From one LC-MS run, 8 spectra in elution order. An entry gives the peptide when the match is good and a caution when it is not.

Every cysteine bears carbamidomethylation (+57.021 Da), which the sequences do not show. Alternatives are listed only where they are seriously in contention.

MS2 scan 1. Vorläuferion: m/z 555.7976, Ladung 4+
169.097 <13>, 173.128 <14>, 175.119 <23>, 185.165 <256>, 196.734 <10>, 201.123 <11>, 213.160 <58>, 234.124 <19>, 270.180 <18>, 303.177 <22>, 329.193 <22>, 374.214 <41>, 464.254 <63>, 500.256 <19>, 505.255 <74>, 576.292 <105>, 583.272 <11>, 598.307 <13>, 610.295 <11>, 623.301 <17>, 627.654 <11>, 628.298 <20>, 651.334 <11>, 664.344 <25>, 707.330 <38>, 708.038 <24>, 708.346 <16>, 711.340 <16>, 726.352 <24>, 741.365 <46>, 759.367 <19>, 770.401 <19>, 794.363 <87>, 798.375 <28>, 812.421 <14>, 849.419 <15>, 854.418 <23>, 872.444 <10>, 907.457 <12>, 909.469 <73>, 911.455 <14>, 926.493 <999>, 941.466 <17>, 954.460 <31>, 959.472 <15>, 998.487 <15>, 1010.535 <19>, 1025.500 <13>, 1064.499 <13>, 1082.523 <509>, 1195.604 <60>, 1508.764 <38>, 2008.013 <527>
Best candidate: VIGATNRPEQLDPALCRPGR
Assignment confidence: probable
Assignments:
* 169.097 = internal PA
* 175.119 = y1
* 185.165 = a2
* 213.160 = b2
* 270.180 = b3
* 329.193 = y3
* 583.272 = internal PEQLD
* 628.298 = y5-NH3
* 812.421 = y7-NH3
* 909.469 = y8-NH3
* 926.493 = y8
* 1508.764 = y13
* 2008.013 = y18

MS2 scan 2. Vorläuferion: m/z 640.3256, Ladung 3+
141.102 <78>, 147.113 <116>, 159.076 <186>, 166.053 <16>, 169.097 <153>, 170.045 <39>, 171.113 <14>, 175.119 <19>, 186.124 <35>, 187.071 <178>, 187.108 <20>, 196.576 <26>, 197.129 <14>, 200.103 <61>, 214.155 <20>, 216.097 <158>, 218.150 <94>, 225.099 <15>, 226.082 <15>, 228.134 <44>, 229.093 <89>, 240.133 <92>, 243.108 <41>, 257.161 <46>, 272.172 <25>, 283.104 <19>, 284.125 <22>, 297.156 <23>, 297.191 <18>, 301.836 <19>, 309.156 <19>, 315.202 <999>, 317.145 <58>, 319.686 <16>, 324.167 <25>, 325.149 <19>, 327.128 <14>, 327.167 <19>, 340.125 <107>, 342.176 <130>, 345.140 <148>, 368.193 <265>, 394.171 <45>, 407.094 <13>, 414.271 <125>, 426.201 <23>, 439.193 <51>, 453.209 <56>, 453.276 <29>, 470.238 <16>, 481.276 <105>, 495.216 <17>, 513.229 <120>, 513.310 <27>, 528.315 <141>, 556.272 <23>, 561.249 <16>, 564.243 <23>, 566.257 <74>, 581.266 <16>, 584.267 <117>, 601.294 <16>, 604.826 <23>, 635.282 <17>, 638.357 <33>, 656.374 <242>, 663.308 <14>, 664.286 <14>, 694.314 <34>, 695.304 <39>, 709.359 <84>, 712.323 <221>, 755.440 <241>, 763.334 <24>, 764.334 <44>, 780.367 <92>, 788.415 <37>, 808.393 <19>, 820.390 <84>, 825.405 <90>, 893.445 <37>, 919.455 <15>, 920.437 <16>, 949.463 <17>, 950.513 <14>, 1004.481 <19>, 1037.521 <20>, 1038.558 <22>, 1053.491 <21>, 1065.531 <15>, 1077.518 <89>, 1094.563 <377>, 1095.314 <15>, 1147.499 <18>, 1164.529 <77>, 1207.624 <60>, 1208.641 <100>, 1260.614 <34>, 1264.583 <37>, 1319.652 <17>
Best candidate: SAGEPAAQIGD(-h2o)GQVQNVPAK
Assignment confidence: probable
Assignments:
* 141.102 = internal PA-CO
* 147.113 = y1
* 159.076 = b2
* 169.097 = internal PA
* 171.113 = internal IG
* 187.071 = internal GE
* 197.129 = internal VP
* 200.103 = internal AQ
* 216.097 = b3
* 218.150 = y2
* 228.134 = internal QV
* 240.133 = internal PAA
* 243.108 = internal QN
* 283.104 = internal D(-h2o)GQ
* 284.125 = internal GEP
* 297.191 = y3-H2O
* 315.202 = y3
* 317.145 = a4
* 325.149 = internal IGD(-h2o)G
* 327.128 = b4-H2O
* 340.125 = internal GD(-h2o)GQ
* 342.176 = internal VQN
* 345.140 = b4
* 368.193 = internal PAAQ
* 414.271 = y4
* 470.238 = internal QVQN
* 481.276 = internal PAAQI
* 495.216 = b6-H2O
* 513.229 = b6
* 528.315 = y5
* 556.272 = a7
* 566.257 = b7-H2O
* 584.267 = b7
* 656.374 = y6
* 694.314 = b8-H2O
* 695.304 = b8-NH3
* 712.323 = b8
* 755.440 = y7
* 808.393 = b9-NH3
* 825.405 = b9
* 1077.518 = y11-NH3
* 1094.563 = y11
* 1147.499 = b13-NH3
* 1164.529 = b13

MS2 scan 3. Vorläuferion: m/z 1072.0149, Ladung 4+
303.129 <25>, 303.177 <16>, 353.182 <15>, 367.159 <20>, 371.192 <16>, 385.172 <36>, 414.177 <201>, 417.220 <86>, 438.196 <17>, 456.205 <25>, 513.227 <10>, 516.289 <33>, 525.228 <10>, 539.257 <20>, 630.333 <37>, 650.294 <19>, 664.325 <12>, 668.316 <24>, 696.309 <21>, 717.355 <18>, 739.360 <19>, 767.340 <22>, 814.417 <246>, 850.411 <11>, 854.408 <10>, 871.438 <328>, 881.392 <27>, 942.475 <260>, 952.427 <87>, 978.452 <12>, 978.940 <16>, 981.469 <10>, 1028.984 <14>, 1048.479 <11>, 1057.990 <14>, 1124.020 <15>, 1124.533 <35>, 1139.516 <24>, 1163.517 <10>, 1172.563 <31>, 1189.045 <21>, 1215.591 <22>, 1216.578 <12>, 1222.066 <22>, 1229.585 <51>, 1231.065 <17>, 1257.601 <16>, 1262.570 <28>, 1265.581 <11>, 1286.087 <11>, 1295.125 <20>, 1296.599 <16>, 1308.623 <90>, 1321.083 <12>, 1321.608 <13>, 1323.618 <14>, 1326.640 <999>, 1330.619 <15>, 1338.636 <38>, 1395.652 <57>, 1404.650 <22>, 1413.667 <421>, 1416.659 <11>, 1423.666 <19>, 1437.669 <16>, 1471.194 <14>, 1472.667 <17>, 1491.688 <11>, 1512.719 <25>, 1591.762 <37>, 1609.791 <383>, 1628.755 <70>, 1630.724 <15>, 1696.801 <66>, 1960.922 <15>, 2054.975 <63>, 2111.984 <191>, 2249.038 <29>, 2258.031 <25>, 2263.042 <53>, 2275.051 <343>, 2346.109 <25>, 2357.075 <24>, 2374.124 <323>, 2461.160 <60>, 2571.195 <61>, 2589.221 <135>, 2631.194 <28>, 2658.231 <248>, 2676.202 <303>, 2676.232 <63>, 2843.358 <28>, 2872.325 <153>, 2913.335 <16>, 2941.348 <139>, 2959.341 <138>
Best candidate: FHEPGQANAPNVAASHPTEVGYVSQSPVSPGTEAGPSNVNQR
Assignment confidence: probable
Assignments:
* 303.129 = internal SQS
* 303.177 = y2
* 371.192 = internal SPVS
* 385.172 = internal PGTE
* 414.177 = b3
* 417.220 = y3
* 456.205 = internal PGTEA
* 513.227 = internal PGTEAG
* 516.289 = y4
* 539.257 = internal PGQANA
* 630.333 = y5
* 668.316 = a6
* 696.309 = b6
* 717.355 = y6
* 767.340 = b7
* 814.417 = y7
* 854.408 = y8-NH3
* 871.438 = y8
* 881.392 = b8
* 942.475 = y9
* 952.427 = b9
* 978.452 = b19++
* 1163.517 = b11
* 1172.563 = y11
* 1222.066 = b24-H2O++
* 1229.585 = y12
* 1231.065 = b24++
* 1262.570 = b12
* 1286.087 = b25-H2O++
* 1295.125 = b25++
* 1308.623 = y13-H2O
* 1326.640 = y13
* 1338.636 = b26++
* 1395.652 = y14-H2O
* 1404.650 = b14
* 1413.667 = y14
* 1471.194 = b29-H2O++
* 1491.688 = b15
* 1512.719 = y15
* 1591.762 = y16-H2O
* 1609.791 = y16
* 1628.755 = b16
* 1696.801 = y17
* 2054.975 = b20
* 2111.984 = b21
* 2258.031 = b22-NH3
* 2275.051 = b22
* 2346.109 = a23
* 2357.075 = b23-NH3
* 2374.124 = b23
* 2461.160 = b24
* 2571.195 = b25-H2O
* 2589.221 = b25
* 2658.231 = b26-H2O
* 2676.232 = b26
* 2872.325 = b28
* 2941.348 = b29-H2O

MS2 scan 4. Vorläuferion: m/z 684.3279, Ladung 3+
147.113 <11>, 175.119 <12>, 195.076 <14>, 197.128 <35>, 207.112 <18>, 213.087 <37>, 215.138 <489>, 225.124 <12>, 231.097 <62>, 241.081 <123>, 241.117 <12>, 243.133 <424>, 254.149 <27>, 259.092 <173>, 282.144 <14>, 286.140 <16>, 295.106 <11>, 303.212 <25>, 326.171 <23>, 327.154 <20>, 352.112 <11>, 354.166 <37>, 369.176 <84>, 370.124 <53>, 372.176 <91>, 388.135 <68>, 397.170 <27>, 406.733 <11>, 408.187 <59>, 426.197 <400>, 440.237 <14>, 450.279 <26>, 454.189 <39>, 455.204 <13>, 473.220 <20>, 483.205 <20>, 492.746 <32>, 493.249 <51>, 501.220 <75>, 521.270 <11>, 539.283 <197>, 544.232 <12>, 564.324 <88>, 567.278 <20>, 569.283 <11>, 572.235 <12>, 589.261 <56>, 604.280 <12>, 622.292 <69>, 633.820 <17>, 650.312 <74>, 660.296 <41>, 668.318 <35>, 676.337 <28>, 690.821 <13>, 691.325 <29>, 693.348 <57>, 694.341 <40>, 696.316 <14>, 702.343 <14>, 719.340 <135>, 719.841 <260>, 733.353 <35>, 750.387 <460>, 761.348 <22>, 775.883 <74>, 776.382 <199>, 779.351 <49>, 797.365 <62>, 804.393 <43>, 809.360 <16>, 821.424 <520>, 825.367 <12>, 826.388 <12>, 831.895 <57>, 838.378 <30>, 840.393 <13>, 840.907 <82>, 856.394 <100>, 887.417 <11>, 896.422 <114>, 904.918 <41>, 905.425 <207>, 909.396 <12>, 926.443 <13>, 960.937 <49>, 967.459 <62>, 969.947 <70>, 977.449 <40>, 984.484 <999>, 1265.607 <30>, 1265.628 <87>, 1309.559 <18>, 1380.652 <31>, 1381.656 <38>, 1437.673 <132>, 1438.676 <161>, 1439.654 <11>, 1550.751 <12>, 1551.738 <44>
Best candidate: IEEELGDN(-nh3)AIYAGENFRK
Assignment confidence: likely
Assignments:
* 147.113 = y1
* 215.138 = a2
* 225.124 = b2-H2O
* 231.097 = internal EE-CO
* 241.081 = internal EE-H2O
* 243.133 = b2
* 259.092 = internal EE
* 282.144 = internal N(-nh3)AI
* 286.140 = internal LGD
* 303.212 = y2
* 354.166 = b3-H2O
* 370.124 = internal EEE-H2O
* 372.176 = b3
* 388.135 = internal EEE
* 397.170 = internal DN(-nh3)AI
* 450.279 = y3
* 473.220 = a4
* 483.205 = b4-H2O
* 492.746 = y8++
* 501.220 = b4
* 564.324 = y4
* 676.337 = y5-NH3
* 690.821 = y12++
* 719.340 = y13++
* 733.353 = y6-NH3
* 750.387 = y6
* 775.883 = y14++
* 804.393 = y7-NH3
* 821.424 = y7
* 831.895 = y15-NH3++
* 840.393 = y15++
* 896.422 = y16-NH3++
* 904.918 = y16++
* 960.937 = y17-NH3++
* 967.459 = y8-NH3
* 984.484 = y8
* 1265.628 = y11
* 1380.652 = y12
* 1381.656 = y12 M+1
* 1437.673 = y13
* 1438.676 = y13 M+1
* 1550.751 = y14

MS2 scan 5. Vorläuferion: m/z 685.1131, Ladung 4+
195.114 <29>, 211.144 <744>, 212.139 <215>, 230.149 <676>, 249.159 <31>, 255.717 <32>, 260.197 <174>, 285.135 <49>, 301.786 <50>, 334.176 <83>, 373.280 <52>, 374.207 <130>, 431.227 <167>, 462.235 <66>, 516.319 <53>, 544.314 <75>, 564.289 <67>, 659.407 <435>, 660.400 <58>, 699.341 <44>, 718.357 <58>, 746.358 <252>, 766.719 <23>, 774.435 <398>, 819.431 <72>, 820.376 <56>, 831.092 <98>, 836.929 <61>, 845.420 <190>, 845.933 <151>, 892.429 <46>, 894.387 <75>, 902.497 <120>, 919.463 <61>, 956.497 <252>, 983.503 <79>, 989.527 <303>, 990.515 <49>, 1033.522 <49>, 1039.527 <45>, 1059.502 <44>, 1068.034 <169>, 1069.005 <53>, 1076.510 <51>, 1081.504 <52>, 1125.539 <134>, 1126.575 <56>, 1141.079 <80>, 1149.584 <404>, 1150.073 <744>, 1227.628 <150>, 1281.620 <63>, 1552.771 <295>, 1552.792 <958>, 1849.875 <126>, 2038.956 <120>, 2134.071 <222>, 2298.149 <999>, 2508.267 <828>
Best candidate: TKPIYGLQFHPEVTHSQN(deam)GTQLLK
Assignment confidence: confident
Assignments:
* 211.144 = internal PI
* 212.139 = b2-H2O
* 230.149 = b2
* 260.197 = y2
* 285.135 = internal FH
* 334.176 = internal IYG
* 373.280 = y3
* 374.207 = internal PIY
* 431.227 = internal PIYG
* 462.235 = internal YGLQ
* 544.314 = internal PIYGL
* 659.407 = y6
* 746.358 = b20+++
* 766.719 = y20+++
* 774.435 = y7
* 836.929 = y15-NH3++
* 845.420 = y15++
* 902.497 = y8
* 989.527 = y9
* 1039.527 = y18++
* 1068.034 = y19++
* 1126.575 = y10
* 1141.079 = y20-NH3++
* 1149.584 = y20++
* 1227.628 = y11
* 1552.792 = y14
* 2298.149 = y20
* 2508.267 = y22

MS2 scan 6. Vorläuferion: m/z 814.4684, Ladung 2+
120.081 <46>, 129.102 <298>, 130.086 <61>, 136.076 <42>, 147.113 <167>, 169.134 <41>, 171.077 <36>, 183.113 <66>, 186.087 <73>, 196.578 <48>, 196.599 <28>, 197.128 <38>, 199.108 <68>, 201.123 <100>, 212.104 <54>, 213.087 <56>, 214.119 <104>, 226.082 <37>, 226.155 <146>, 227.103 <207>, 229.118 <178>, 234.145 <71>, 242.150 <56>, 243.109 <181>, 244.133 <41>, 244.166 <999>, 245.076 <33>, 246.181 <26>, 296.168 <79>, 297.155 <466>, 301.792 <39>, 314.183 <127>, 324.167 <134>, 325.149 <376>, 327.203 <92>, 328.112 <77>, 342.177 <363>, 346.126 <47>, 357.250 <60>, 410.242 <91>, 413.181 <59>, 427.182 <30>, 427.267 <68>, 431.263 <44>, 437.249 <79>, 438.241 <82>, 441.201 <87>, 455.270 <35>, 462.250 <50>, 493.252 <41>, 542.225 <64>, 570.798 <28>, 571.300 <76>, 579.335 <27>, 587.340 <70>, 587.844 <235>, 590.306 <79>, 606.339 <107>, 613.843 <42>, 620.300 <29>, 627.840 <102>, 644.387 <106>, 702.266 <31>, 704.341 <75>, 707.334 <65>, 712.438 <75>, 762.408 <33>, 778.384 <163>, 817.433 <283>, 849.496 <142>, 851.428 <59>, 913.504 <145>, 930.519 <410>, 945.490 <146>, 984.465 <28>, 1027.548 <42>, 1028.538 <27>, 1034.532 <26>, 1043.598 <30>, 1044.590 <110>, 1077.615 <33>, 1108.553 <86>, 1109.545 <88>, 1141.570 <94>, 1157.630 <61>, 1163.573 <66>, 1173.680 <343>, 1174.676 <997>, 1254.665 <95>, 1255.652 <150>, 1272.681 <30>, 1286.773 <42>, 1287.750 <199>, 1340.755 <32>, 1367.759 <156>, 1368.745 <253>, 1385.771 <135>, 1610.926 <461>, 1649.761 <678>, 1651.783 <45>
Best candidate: QGGVLPNIHQNLLPK
Assignment confidence: confident
Assignments:
* 129.102 = y1-H2O
* 130.086 = y1-NH3
* 147.113 = y1
* 186.087 = b2
* 214.119 = internal GGV
* 226.082 = b3-NH3
* 226.155 = y2-H2O
* 243.109 = b3
* 244.166 = y2
* 314.183 = a4
* 324.167 = b4-H2O
* 325.149 = b4-NH3
* 327.203 = internal GGVL
* 342.177 = b4
* 357.250 = y3
* 437.249 = b5-H2O
* 493.252 = internal NIHQ
* 570.798 = b11-H2O++
* 587.340 = y10++
* 590.306 = internal PNIHQ
* 627.840 = b12-NH3++
* 712.438 = y6
* 762.408 = b8-NH3
* 849.496 = y7
* 1141.570 = b11-NH3
* 1173.680 = y10
* 1254.665 = b12-NH3

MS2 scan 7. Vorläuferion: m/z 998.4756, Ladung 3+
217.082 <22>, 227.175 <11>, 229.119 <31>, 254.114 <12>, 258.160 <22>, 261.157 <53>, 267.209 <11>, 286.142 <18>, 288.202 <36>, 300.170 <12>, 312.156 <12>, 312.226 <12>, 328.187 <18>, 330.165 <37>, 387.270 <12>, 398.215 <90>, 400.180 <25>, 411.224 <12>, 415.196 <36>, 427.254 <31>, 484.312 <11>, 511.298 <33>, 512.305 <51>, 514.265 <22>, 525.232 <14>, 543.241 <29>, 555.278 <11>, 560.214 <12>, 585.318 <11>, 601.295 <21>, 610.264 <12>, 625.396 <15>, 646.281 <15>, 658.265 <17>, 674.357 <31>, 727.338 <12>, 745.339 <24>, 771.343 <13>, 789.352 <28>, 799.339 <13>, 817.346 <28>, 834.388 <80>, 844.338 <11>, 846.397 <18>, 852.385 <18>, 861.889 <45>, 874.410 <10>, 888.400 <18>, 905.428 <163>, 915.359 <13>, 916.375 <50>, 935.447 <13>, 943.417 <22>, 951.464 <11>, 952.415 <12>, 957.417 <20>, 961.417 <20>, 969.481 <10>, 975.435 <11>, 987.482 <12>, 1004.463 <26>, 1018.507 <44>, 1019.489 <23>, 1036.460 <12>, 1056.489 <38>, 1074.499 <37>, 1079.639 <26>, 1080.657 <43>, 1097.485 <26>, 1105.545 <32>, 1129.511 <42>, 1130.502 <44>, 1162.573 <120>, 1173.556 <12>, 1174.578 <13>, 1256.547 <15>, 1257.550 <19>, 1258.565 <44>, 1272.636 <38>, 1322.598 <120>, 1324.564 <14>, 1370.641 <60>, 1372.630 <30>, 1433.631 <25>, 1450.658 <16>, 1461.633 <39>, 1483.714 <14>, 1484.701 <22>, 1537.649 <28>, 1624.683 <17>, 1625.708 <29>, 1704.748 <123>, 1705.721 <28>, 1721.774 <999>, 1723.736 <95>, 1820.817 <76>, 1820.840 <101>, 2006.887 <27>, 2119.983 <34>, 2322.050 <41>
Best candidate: VVLDTGSSN(deam)LWVPSSQCGSIACYLHNK
Assignment confidence: probable
Assignments:
* 217.082 = internal DT
* 229.119 = internal LD
* 261.157 = y2
* 300.170 = internal LW
* 312.156 = internal LDT-H2O
* 312.226 = b3
* 328.187 = internal VLD
* 330.165 = internal LDT
* 398.215 = y3
* 400.180 = internal PSSQ
* 415.196 = internal N(deam)LW
* 427.254 = b4
* 511.298 = y4
* 514.265 = internal N(deam)LWV
* 560.214 = internal PSSQC
* 585.318 = b6
* 674.357 = y5
* 817.346 = y6-NH3
* 834.388 = y6
* 852.385 = y15-H2O++
* 874.410 = b9
* 888.400 = y7-NH3
* 905.428 = y7
* 969.481 = b10-H2O
* 987.482 = b10
* 1018.507 = y8
* 1105.545 = y9
* 1162.573 = y10
* 1173.556 = b11
* 1272.636 = b12
* 1322.598 = y11
* 1433.631 = y12-NH3
* 1450.658 = y12
* 1624.683 = y14
* 1704.748 = y15-NH3
* 1721.774 = y15
* 1820.840 = y16
* 2006.887 = y17
* 2119.983 = y18
* 2322.050 = y20

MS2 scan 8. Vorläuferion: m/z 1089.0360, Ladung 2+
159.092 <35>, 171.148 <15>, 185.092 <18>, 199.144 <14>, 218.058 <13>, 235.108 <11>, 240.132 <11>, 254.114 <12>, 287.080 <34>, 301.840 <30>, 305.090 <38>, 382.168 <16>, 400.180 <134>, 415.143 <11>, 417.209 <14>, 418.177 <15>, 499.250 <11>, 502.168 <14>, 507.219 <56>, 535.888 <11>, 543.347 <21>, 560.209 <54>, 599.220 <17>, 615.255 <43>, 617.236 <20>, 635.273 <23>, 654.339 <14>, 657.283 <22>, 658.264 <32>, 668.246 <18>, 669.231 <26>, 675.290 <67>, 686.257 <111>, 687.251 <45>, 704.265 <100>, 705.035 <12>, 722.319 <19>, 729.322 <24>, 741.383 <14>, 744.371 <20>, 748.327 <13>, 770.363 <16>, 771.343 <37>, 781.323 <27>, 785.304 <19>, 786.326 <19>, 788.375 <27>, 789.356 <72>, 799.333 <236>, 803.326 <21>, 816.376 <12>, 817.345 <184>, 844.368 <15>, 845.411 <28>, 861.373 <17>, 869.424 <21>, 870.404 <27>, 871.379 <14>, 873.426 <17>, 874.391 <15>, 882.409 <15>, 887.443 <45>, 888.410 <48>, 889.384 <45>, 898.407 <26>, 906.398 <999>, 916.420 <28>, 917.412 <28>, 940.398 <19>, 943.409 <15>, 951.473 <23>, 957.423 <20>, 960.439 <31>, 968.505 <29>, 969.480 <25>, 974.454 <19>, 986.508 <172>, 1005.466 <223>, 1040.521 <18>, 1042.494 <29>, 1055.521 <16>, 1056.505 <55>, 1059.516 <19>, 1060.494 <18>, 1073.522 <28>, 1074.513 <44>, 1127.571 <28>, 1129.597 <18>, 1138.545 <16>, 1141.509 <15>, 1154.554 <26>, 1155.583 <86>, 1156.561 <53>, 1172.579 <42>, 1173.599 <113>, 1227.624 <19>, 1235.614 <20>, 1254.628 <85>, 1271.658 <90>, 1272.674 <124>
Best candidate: VVLDTGSSNLWVPSSQCGSIA
Assignment confidence: probable
Assignments:
* 159.092 = immonium W
* 171.148 = a2
* 185.092 = internal PS
* 199.144 = b2
* 218.058 = internal CG
* 287.080 = internal CGS-H2O
* 305.090 = internal CGS
* 400.180 = internal PSSQ
* 507.219 = y5
* 560.209 = internal PSSQC
* 617.236 = internal PSSQCG
* 635.273 = y6
* 654.339 = b7-H2O
* 722.319 = y7
* 741.383 = b8-H2O
* 873.426 = b9
* 889.384 = y9-NH3
* 906.398 = y9
* 968.505 = b10-H2O
* 969.480 = b10-NH3
* 986.508 = b10
* 1005.466 = y10
* 1155.583 = b11-NH3
* 1172.579 = b11
* 1254.628 = b12-NH3
* 1271.658 = b12

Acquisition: The sample derives from Sordaria macrospora. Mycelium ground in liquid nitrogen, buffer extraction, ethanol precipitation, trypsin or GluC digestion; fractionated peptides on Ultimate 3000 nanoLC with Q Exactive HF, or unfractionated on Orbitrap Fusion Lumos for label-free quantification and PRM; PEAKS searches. Protein cleavage by trypsin.